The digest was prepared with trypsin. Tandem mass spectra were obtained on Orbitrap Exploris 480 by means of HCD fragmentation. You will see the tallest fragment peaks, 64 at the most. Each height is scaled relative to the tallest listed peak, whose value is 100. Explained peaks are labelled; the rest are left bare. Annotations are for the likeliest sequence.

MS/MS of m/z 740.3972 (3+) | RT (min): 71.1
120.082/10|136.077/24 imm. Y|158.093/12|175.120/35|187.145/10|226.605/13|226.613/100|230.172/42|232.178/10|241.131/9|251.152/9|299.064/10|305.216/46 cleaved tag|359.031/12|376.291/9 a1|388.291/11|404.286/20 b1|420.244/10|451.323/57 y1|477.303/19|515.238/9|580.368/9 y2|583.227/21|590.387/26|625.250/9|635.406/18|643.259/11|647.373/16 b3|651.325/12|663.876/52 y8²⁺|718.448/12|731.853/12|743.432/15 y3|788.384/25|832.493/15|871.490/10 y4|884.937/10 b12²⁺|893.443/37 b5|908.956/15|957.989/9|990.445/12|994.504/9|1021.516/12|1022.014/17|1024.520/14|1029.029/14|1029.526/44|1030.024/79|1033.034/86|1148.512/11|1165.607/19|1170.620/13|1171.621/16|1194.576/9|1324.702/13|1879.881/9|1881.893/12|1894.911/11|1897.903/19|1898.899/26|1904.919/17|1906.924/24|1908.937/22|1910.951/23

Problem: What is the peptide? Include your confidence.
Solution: [TMTpro]-VNEMDGERLQYEK[TMTpro] (prob. 99%)

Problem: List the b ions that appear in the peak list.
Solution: b1, b3, b5 and b12.